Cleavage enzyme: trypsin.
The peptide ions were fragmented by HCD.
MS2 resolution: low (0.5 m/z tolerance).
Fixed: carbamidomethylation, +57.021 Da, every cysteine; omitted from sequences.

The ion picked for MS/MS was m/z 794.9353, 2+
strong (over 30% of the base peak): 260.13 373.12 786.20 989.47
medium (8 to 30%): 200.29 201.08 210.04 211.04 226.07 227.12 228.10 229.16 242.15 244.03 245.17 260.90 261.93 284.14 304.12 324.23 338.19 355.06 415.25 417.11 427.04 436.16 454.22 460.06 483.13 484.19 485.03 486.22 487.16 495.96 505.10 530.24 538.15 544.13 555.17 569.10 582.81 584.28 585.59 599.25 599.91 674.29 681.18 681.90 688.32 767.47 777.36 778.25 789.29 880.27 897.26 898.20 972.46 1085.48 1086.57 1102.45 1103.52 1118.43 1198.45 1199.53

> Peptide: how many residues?
Peptide length = 14 residues.

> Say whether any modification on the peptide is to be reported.
No modification to report.

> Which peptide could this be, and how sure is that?
QVKDESLDGMLIIK (confident)

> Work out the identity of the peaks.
[(260.13, "y2"), (373.12, "y3"), (486.22, "y4"), (674.29, "y6"), (789.29, "y7"), (989.47, "y9"), (1118.43, "y10"), (972.46, "b9"), (1103.52, "b10"), (242.15, "y2-18"), (599.25, "y5-18"), (210.04, "b2-18"), (338.19, "b3-18"), (454.22, "b4-17"), (1085.48, "b10-18"), (1198.45, "b11-18"), (1199.53, "b11-17"), (786.20, "precursor-18^2"), (487.16, "y4 13C")]

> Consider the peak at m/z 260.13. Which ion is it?
The identity of the m/z 260.13 peak is y2: the last 2 residues (IK), charge 1+.

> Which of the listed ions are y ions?
y2, y3, y4, y6, y7, y9 and y10.